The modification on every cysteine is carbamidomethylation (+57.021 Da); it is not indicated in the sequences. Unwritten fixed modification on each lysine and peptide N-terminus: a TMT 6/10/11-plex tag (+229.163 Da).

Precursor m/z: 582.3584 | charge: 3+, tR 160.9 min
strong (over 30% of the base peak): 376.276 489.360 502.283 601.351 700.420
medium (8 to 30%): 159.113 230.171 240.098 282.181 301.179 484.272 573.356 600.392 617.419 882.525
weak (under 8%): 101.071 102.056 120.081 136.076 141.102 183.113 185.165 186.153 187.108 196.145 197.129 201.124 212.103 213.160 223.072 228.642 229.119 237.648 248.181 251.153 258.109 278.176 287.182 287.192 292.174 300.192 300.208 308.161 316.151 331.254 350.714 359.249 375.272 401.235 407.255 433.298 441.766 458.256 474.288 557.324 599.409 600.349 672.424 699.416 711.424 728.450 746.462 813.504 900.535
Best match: GNTVVLSVEQIK, 99%
Error: +1.9 ppm | Matched intensity: 82%
Identified fragments:
  101.071 imm Q
  102.056 imm E
  159.113 int(SV-CO)
  183.113 int(TV-H2O)
  185.165 int(VL-CO)
  187.108 int(SV)
  201.124 int(TV)
  213.160 int(VL)
  229.119 int(VE)
  230.171 whole tag
  240.098 int(EQ-H2O)
  258.109 int(EQ)
  282.181 int(TVV-H2O)
  287.192 b1
  300.192 int(TVV)
  316.151 int(SVE)
  359.249 y1-NH3
  376.276 y1
  401.235 b2
  474.288 a3
  484.272 b3-H2O
  489.360 y2
  502.283 b3
  573.356 a4
  599.409 y3-H2O
  600.392 y3-NH3
  601.351 b4
  617.419 y3
  672.424 a5
  700.420 b5
  728.450 y4-H2O
  746.462 y4
  813.504 b6
  882.525 b7-H2O
  900.535 b7

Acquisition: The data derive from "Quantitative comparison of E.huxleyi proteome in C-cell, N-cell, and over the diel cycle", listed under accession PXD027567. The sample comes from Emiliania huxleyi. Digestion: trypsin. Acquired on Q Exactive HF with HCD.